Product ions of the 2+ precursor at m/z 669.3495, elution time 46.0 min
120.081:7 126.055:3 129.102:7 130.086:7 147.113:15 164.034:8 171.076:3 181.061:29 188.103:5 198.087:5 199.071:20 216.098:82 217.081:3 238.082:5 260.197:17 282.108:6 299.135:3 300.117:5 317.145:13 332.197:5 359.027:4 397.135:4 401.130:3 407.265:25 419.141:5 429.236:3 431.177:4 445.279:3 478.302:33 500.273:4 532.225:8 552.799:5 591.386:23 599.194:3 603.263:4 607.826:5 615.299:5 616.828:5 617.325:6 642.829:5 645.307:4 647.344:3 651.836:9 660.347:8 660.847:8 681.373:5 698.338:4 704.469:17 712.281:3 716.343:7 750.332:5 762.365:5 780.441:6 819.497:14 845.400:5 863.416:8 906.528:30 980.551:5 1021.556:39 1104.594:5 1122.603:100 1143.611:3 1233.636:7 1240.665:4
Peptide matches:
  SQTDSDIIAFIK, secure, 99%
Molecular formula: C59H96N14O21; Error: -2.2 ppm; Share of listed intensity explained: 75%; Taxon: Homo sapiens; Order not fixed by the main ion series: S1-Q2
Peak identities:
* 120.081 = imm. F
* 129.102 = y1-H2O
* 130.086 = y1-NH3
* 147.113 = y1
* 188.103 = a2
* 198.087 = b2-H2O
* 199.071 = b2-NH3
* 216.098 = b2
* 217.081 = internal TD
* 260.197 = y2
* 299.135 = b3-H2O
* 300.117 = b3-NH3
* 317.145 = b3
* 332.197 = internal IAF
* 407.265 = y3
* 419.141 = internal TDSD
* 429.236 = internal SDII
* 431.177 = internal DSDI
* 445.279 = internal IIAF
* 478.302 = y4
* 552.799 = y10-H2O^2
* 591.386 = y5
* 616.828 = y11-H2O^2
* 617.325 = y11-NH3^2
* 660.347 = precursor-H2O^2
* 660.847 = precursor-H2O^2 13C
* 704.469 = y6
* 819.497 = y7
* 906.528 = y8
* 1021.556 = y9
* 1104.594 = y10-H2O
* 1122.603 = y10
* 1233.636 = y11-NH3

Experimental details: The origin of the sample is Homo sapiens. The fragments were produced by HCD.